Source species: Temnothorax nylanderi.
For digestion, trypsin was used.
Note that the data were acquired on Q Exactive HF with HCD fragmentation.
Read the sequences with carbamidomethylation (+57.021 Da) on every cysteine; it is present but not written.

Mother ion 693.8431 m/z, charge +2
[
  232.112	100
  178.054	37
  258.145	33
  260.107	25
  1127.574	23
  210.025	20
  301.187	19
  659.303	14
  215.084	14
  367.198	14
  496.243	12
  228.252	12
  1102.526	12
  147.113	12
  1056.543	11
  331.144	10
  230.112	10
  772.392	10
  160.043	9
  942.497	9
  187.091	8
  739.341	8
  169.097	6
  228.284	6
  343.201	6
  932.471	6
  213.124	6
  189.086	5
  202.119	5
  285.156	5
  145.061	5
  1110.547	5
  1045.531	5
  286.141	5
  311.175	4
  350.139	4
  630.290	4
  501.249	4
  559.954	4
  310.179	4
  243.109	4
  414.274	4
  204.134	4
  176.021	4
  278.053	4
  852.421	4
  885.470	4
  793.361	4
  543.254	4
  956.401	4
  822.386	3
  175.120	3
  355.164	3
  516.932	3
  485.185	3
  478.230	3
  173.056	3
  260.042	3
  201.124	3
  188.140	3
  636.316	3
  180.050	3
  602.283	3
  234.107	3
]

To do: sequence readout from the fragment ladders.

Precursor m/z 693.8431, charge 2+, neutral mass 1385.672 Da.

With water plus a proton (19.018) as the starting point, the y ladder from the C-terminus reads:
y1 147.113: +128.095 = K
y2 310.179: +163.066 = Y
y3 367.198: +57.019 = G
y4 496.243: +129.045 = E
y5 659.303: +163.060 = Y
y6 772.392: +113.089 = L/I
y7 885.470: +113.078 = L/I
y8 942.497: +57.027 = G
y9 1056.543: +114.046 = N
y10 1127.574: +71.031 = A
Whole peptide (MH+) minus the last y ion: 259.10 = tentatively C(+57.02) + V, or M + Q, order unknown

b-ion ladder, read starting at the N-terminus, from a single proton (1.007):
b2 260.107: +259.100 = tentatively C(+57.02) + V, or M + Q, order unknown
b3 331.144: +71.037 = A

That gives {259.100}ANGLLYEGYK; these steps do not settle the rest. Read L as L or I.

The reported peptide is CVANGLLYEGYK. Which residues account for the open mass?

The gap of 259.100 is C(cam)V, calculated 259.099.
Whole peptide: calculated 1385.665 Da, measured 1385.672.

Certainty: secure, 99%
Annotated peaks: 147.113 y1 | 310.179 y2 | 367.198 y3 | 496.243 y4 | 659.303 y5 | 772.392 y6 | 885.470 y7 | 942.497 y8 | 1056.543 y9 | 1127.574 y10 | 260.107 b2 | 331.144 b3 | 478.230 y4-H2O | 1110.547 y10-NH3 | 485.185 b5-NH3 | 232.112 a2 | 243.109 ANG internal | 285.156 VAN internal | 350.139 YEG internal